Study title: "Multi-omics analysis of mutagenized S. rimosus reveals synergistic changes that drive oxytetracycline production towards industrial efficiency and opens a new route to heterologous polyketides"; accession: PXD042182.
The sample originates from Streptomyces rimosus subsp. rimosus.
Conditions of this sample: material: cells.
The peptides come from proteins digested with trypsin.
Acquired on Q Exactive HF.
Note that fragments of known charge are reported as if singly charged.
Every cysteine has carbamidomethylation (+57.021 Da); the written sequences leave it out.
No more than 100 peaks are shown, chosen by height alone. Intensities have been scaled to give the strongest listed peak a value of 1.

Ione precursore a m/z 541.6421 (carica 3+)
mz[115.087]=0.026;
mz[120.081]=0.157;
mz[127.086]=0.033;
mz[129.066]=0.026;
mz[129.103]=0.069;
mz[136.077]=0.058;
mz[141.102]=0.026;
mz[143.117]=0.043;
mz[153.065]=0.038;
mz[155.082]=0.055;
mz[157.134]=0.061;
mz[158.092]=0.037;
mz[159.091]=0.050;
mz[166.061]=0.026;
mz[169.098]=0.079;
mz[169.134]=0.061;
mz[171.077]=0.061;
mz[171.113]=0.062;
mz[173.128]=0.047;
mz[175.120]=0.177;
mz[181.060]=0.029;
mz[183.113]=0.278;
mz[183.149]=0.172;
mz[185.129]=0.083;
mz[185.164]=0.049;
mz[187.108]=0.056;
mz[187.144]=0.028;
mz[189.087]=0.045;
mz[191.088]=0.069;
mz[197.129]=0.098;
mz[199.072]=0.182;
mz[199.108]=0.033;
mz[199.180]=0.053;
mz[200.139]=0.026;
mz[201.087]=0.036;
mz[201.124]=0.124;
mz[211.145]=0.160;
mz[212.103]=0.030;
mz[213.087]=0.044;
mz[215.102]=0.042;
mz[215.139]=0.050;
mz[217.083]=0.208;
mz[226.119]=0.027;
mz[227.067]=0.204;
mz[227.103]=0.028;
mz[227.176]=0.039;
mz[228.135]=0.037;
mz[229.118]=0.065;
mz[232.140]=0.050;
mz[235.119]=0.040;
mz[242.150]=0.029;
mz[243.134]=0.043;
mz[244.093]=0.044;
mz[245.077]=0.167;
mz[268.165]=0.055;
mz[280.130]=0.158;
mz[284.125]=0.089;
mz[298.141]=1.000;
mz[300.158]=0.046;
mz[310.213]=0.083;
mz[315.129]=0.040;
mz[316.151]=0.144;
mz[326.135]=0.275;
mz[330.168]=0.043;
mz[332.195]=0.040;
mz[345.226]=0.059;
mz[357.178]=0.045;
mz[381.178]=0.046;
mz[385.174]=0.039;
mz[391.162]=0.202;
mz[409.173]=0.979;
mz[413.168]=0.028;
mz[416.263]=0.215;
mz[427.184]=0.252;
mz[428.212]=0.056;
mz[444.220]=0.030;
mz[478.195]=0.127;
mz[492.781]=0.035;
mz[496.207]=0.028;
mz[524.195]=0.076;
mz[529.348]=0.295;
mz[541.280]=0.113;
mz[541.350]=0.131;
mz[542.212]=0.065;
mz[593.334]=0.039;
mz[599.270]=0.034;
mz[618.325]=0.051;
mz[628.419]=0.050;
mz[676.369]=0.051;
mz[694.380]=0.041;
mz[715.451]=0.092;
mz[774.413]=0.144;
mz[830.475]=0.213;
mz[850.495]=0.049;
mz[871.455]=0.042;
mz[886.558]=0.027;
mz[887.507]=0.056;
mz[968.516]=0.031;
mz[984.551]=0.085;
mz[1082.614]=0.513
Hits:
* PLVPADTVDSVIAAVR | 99%
PTMs: none; Molecular formula: C72H123N19O23; Monoisotopic mass: 1621.9039 Da; Intensity explained: 17%; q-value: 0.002; Observed mass: 1621.904 Da; Stretches of unproven order: P1-L2, P4-D6, A14-V15
Ion assignments: 175.120 y1; 345.226 y3; 416.263 y4; 529.348 y5; 628.419 y6; 715.451 y7; 830.475 y8; 211.145 b2; 310.213 b3; 593.334 b6; 694.380 b7; 158.092 y1-NH3; 676.369 b7-H2O; 183.149 a2